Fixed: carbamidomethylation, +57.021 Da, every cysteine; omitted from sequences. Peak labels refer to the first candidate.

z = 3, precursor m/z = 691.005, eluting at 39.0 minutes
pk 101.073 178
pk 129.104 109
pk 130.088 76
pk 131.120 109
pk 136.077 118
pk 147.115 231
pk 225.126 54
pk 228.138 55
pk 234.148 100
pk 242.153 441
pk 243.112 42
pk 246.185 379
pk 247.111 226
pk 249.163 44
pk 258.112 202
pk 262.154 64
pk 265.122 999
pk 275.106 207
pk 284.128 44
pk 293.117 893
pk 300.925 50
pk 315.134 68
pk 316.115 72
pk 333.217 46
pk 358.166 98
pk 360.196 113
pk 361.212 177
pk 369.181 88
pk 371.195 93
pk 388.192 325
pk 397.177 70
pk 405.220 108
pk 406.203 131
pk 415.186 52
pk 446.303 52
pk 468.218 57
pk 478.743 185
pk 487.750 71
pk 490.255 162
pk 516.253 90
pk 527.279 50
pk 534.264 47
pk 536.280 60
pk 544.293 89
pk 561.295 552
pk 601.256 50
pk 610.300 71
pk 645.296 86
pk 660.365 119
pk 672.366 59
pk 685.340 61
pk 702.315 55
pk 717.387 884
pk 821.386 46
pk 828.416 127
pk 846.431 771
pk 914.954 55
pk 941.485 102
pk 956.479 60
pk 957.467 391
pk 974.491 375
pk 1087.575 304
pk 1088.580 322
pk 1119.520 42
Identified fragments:
y1+ +K 147.115
y7+ 821.386
y11+ 1119.520
y18++ 914.954
y18+++ 610.300
b2+ +QN 243.112
y1-H2O+ 129.104
y1-NH3+ 130.088
b14-H2O++ 685.340
a1+ 101.073
First choice: QNPGEVEVVSGAT[-18.0106]HSSESFK (prob. 15%); alternatively QNPGEVEVVS[-18.0106]GATHSSESFK (prob. 10%)
Precursor neutral mass: 2069.993 Da

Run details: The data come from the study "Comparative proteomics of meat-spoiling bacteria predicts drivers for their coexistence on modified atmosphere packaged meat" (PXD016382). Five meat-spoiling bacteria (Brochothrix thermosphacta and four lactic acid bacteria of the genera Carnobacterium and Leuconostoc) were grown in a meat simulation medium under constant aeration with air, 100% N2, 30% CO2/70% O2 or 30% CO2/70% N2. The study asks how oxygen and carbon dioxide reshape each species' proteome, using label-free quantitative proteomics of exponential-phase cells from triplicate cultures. Conditions of this sample: material: bacterial cells; medium: meat simulation medium; time: exponential growth phase. Protease: trypsin. The spectra come from Q Exactive HF-X, and fragmentation was by HCD.